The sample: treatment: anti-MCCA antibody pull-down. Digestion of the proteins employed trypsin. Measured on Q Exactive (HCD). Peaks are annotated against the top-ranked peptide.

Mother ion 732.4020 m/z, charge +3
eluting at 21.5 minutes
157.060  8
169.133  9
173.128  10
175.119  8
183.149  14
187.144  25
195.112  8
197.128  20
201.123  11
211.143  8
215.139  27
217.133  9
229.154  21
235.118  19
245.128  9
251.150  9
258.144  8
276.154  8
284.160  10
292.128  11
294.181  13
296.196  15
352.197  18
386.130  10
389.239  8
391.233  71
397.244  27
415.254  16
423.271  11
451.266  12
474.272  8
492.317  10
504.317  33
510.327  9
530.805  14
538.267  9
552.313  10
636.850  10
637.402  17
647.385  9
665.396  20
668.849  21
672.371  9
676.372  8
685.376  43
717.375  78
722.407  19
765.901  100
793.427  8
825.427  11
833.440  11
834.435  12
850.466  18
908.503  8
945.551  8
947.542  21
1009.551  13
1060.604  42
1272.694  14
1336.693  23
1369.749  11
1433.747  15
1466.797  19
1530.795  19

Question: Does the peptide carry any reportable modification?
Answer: Yes, specifically oxidation on M17.

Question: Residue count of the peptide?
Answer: 19 residues long.

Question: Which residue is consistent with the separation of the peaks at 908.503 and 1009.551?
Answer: The two peaks differ by 101.048; this matches threonine (T), residue mass 101.048.

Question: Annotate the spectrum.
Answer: 294.181 (y2) | 538.267 (y4) | 908.503 (y7) | 1009.551 (y8) | 1336.693 (y11) | 668.849 (y11++) | 1433.747 (y12) | 717.375 (y12++) | 1530.795 (y13) | 765.901 (y13++) | 834.435 (y14++) | 215.139 (b2) | 415.254 (b4) | 665.396 (b6) | 474.272 (y4-CH4SO) | 945.551 (y8-CH4SO) | 1272.694 (y11-CH4SO) | 636.850 (y11-CH4SO++) | 1369.749 (y12-CH4SO) | 685.376 (y12-CH4SO++) | 1466.797 (y13-CH4SO) | 825.427 (y14-H2O++) | 197.128 (b2-H2O) | 296.196 (b3-H2O) | 397.244 (b4-H2O) | 510.327 (b5-H2O) | 647.385 (b6-H2O) | 187.144 (a2) | 637.402 (a6) | 173.128 (internal-TV-CO) | 195.112 (internal-PP) | 201.123 (internal-TV) | 235.118 (internal-HP) | 251.150 (internal-LH) | 352.197 (internal-TLH) | 451.266 (internal-VTLH)

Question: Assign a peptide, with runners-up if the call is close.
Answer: LTVTLHPPPTETTLRPM[Oxidation]FK
Est. probability: 99%
Looks chimeric with: SDGGSPIQGYIIEK (2+, m/z 732.37): 276.154 (y2) | 389.239 (y3) | 722.407 (y6) | 850.466 (y7) | 1060.604 (y9)